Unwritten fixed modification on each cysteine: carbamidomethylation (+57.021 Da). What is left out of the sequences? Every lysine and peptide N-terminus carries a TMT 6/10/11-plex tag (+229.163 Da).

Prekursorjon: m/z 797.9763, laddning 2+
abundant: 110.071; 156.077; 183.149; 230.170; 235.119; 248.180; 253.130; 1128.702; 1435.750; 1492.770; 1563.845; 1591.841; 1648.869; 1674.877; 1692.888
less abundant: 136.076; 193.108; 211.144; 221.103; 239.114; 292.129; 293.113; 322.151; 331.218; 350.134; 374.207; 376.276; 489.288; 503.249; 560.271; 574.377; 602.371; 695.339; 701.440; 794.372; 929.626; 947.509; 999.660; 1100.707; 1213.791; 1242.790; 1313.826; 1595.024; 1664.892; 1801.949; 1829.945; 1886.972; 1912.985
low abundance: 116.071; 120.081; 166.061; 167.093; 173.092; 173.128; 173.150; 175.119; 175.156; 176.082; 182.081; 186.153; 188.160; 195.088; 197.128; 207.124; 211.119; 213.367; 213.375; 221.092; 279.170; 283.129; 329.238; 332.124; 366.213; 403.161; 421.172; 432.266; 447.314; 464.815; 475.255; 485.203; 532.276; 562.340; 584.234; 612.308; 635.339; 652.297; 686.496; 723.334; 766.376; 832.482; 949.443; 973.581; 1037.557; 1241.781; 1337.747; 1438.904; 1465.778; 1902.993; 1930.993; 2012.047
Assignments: y(1) at 182.08, y(2) at 283.13, b(1) at 329.24, b(2) at 686.50, b(5) at 999.66, b(6) at 1128.70, b(7) at 1241.78, a(6) at 1100.71, a(7) at 1213.79, imm. Y at 136.08, whole tag at 230.17
Candidate: VKLEAEIATY (confidence 70%)
Measured neutral mass: 1593.938 Da

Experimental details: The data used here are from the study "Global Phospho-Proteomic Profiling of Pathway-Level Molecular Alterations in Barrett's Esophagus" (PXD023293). The biological material was derived from Homo sapiens. Experimental condition: material: esophageal biopsy; multiplexed: Barrett's esophagus, paired adjacent normal and non-Barrett's control biopsies. Peptides were generated by digestion with trypsin. Recorded on Q Exactive HF-X. The peak lists were processed by MaxQuant, which moves fragments of known charge to their 1+ m/z.